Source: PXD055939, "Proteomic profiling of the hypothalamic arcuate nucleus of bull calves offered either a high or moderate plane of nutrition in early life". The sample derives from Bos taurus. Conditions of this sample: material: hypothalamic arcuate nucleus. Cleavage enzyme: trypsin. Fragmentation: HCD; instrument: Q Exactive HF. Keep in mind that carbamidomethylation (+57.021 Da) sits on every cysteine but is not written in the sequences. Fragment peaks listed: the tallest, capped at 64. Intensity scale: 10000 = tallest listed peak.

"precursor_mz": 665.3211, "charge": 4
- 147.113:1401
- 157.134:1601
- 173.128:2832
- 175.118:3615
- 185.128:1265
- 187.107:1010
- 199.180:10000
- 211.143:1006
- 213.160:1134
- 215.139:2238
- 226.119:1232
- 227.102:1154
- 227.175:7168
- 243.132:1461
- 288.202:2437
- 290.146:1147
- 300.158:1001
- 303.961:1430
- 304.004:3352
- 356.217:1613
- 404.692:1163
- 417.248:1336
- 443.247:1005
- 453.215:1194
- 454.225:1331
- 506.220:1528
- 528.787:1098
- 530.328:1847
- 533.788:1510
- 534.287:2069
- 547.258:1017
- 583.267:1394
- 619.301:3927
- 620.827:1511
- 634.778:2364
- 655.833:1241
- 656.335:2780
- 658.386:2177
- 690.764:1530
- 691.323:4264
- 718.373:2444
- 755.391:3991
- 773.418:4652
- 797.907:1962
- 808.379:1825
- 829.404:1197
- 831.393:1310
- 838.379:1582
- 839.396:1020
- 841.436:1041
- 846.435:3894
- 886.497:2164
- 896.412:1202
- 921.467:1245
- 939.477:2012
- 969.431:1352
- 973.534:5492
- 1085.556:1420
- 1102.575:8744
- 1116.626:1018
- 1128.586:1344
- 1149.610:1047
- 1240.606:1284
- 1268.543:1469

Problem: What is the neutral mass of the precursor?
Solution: 2657.255 Da [(m/z − 1.00728) × 4].

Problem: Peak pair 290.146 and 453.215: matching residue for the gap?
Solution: Difference 163.069, in line with tyrosine (Y) (residue mass 163.063).

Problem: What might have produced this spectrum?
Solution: NLM(+15.99)HAPQVADAILGNQMFTHYDR
Match probability: 98%

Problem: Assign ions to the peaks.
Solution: 175.118 y1, 290.146 y2, 404.692 b7++, 453.215 y3, 454.225 b8++, 547.258 b10++, 583.267 b5, 634.778 y10++, 691.323 y5, 808.379 b7, 838.379 y6, 969.431 y7, 1268.543 y10

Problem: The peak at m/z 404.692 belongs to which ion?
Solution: For m/z 404.692, the assignment is b7++: the first 7 residues (NLMHAPQ), charge 2+.

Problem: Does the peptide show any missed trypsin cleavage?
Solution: Count: 0.

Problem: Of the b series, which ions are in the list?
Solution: b5, b7, b8 and b10.